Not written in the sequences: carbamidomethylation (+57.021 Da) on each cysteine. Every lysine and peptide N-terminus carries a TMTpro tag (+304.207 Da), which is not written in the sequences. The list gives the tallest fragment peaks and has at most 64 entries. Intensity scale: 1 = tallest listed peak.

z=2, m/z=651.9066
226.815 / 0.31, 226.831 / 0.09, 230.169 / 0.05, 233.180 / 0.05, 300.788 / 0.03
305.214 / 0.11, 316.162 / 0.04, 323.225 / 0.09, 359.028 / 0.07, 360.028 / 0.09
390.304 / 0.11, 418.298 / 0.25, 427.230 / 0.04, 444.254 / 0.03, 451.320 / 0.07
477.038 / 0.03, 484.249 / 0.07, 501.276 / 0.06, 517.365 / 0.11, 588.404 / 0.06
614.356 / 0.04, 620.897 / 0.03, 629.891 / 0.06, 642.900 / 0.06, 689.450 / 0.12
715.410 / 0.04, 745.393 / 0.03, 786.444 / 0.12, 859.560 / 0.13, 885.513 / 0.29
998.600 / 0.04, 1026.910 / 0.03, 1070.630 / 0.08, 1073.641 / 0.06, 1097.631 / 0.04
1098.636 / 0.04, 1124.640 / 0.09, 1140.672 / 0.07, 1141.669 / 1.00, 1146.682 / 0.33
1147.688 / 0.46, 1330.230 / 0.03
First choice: IVATIGPATR, very high
Modifications: only the fixed ones | Formula: C52[13C]7H104N14[15N]2O16 | Monoisotopic mass: 1301.7992 Da | Explained intensity: 33% | Bonds covered: 6 of 9 | Protein: Pyruvate kinase (pykA, Q6MLB5) | Taxon: Bdellovibrio bacteriovorus | Order not shown by the fragments: P7-R10
Ions assigned: {"444.254": "y4+", "501.276": "y5+", "614.356": "y6+", "715.410": "y7+", "786.444": "y8+", "885.513": "y9+", "418.298": "b1+", "517.365": "b2+", "588.404": "b3+", "689.450": "b4+", "859.560": "b6+", "427.230": "y4-NH3+", "484.249": "y5-NH3+", "390.304": "a1+", "642.900": "parent-H2O++", "305.214": "tag ion"}

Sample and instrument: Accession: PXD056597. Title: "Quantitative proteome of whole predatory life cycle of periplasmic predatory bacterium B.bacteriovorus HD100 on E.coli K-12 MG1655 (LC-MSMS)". Material from Bdellovibrio bacteriovorus HD100 was analysed. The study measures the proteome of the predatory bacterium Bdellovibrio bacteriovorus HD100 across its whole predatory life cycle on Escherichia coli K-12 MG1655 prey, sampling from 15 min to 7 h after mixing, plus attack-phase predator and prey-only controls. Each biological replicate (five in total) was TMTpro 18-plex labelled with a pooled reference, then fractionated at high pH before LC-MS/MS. Experimental condition: strain: HD100 and K-12 MG1655; material: cell pellet; genotype: wild type; medium: Ca/HEPES buffer. Peptides were generated by digestion with trypsin. The instrument was Orbitrap Fusion Lumos.